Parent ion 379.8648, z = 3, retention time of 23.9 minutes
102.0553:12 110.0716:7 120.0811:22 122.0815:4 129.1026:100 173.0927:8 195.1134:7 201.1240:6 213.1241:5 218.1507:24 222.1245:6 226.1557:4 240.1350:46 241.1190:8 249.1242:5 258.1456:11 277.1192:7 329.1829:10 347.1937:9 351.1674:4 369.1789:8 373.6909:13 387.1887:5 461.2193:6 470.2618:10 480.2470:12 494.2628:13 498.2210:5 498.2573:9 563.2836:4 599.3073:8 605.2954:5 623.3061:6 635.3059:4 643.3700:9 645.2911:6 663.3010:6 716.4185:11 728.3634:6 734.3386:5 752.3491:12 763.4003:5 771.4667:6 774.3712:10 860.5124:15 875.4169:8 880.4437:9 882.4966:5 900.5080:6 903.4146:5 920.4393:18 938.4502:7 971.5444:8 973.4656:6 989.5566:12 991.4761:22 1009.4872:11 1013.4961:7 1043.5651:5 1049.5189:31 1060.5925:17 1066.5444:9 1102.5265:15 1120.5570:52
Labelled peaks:
m/z 102.0553: imm E
m/z 120.0811: imm F
m/z 201.1240: y2-NH3
m/z 218.1507: y2
m/z 240.1350: b2-H2O
m/z 241.1190: b2-NH3
m/z 258.1456: b2
m/z 329.1829: y3-H2O
m/z 347.1937: y3
m/z 369.1789: internal-EKE-H2O
m/z 387.1887: internal-EKE
m/z 494.2628: y4
m/z 498.2573: b4-NH3
m/z 605.2954: y5-H2O
m/z 623.3061: y5
m/z 734.3386: y6-H2O
m/z 752.3491: y6
m/z 774.3712: b6-NH3
m/z 880.4437: y7
m/z 903.4146: b7-NH3
m/z 920.4393: b7
m/z 991.4761: y8-H2O
m/z 1009.4872: y8
Sequence: KEKEEFEKA [very high, 99%]
PTMs: none; Calculated monoisotopic mass: 1136.5714 Da; Explained intensity: 38%; Cleavages seen: 7 of 8; Protein match: U3 small nucleolar RNA-associated protein 6 homolog (UTP6, Q9NYH9)

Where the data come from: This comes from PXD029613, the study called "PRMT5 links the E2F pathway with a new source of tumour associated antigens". Material from Homo sapiens was analysed. Conditions of this sample: strain: HCT116; material: colon cancer cells. No protease was added before measurement. The measurements were made on Orbitrap Fusion Lumos.